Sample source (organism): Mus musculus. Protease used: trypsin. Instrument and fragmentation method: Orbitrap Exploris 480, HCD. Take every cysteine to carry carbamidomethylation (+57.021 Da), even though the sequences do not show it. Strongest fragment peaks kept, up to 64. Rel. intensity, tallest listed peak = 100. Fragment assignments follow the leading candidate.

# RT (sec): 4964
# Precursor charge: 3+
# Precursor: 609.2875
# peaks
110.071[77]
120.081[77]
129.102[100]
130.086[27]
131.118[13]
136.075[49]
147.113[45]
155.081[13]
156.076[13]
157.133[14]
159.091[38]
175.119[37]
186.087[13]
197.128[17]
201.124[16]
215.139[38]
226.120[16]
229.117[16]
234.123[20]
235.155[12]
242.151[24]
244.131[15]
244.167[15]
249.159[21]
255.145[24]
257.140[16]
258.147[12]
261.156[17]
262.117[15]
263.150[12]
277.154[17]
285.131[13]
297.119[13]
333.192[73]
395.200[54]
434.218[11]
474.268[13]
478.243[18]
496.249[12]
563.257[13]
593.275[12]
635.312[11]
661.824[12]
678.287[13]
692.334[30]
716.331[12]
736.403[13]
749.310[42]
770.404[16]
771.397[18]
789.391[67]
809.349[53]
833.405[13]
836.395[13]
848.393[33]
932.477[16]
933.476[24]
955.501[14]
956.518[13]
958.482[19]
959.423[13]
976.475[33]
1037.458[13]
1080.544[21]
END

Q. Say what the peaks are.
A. 147.113 y1 +K; 261.156 y2 +N; 635.312 y5 +CTL; 692.334 y6 +G; 789.391 y7 +P; 395.200 y7++; 478.243 b4; 593.275 b5 +D; 809.349 b7 +TD; 1037.458 b9 +LD; 129.102 y1-H2O; 130.086 y1-NH3; 244.131 y2-NH3; 120.081 F immonium

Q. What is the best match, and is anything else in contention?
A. KFMADTDLDPGCTLNK [confident, 99%]